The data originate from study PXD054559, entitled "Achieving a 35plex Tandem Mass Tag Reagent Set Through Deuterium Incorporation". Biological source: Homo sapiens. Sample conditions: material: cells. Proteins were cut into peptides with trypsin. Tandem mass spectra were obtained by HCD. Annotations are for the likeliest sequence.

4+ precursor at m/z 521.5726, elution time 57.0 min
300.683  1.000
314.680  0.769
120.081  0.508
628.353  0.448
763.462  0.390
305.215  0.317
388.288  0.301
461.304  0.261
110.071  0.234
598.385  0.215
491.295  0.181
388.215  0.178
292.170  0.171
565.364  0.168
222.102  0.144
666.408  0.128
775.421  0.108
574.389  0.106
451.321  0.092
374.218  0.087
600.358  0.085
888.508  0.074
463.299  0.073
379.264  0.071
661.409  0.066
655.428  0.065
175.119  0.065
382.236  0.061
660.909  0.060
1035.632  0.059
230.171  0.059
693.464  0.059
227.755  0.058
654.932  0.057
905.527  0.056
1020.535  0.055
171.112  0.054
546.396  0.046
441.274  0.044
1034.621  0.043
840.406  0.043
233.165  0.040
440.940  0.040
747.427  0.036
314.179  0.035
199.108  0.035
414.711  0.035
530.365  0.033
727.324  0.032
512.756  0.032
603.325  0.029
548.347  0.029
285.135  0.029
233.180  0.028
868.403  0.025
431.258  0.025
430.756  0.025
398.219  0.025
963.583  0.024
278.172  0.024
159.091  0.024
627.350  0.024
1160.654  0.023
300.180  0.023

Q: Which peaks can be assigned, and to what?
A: {"451.321": "y1 +K(tmtpro)", "565.364": "y2 +N", "666.408": "y3 +T", "763.462": "y4 +P", "382.236": "y4++", "598.385": "y5++ +K(tmtpro)", "654.932": "y6++ +I", "491.295": "b1 +(tmtpro)-W", "628.353": "b2 +H", "314.680": "b2++", "775.421": "b3 +F", "388.215": "b3++", "888.508": "b4 +I", "660.909": "b5++ +K(tmtpro)", "440.940": "b5+++", "463.299": "a1", "600.358": "a2", "747.427": "a3", "171.112": "int. PT-CO", "199.108": "int. PT", "285.135": "int. HF", "398.219": "int. HFI", "530.365": "int. K(tmtpro)P", "546.396": "int. IK(tmtpro)", "693.464": "int. FIK(tmtpro)", "110.071": "Imm-H", "120.081": "Imm-F", "159.091": "Imm-W", "305.215": "tag ion", "441.274": "b5+++ iso1", "661.409": "b5++ iso1"}

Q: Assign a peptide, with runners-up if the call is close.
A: (tmtpro)-WHFIK(tmtpro)PTNK(tmtpro)
Est. probability: 0.99
Lower-ranked matches: none